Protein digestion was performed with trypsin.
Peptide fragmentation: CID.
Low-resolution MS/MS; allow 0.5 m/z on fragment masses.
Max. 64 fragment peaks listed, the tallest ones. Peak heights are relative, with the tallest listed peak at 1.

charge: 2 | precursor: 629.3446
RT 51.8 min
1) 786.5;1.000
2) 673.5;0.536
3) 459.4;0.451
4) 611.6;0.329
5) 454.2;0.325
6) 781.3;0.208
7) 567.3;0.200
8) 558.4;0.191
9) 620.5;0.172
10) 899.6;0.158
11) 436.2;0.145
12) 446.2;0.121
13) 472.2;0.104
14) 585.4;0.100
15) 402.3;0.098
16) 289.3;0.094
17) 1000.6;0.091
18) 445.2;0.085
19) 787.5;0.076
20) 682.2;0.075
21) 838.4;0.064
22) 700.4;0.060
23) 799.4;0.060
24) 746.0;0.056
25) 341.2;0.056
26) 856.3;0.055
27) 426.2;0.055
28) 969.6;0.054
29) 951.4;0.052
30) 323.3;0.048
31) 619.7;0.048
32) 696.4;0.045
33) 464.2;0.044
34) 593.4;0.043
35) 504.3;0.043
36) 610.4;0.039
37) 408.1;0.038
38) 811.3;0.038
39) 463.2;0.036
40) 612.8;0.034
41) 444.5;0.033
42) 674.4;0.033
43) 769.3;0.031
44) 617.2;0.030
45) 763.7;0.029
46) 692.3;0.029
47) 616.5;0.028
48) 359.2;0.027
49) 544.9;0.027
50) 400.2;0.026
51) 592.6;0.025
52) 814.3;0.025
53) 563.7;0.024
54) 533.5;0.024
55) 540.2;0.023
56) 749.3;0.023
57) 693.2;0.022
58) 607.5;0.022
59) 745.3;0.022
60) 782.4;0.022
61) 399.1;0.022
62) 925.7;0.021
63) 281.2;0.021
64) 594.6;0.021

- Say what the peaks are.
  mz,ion
289.3,y2
402.3,y3
459.4,y4
558.4,y5
673.5,y6
786.5,y7
899.6,y8
1000.6,y9
359.2,b4
472.2,b5
585.4,b6
700.4,b7
799.4,b8
969.6,b10
341.2,b4-18
454.2,b5-18
567.3,b6-18
838.4,b9-18
620.5,precursor-18^2
674.4,y6 13C
787.5,y7 13C

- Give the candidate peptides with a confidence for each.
  EGATIIDVGINR
Probability: 99%
Alternative assignments: nothing close

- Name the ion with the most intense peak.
  m/z 786.5 = y7; the last 7 residues (IDVGINR), charge 1+.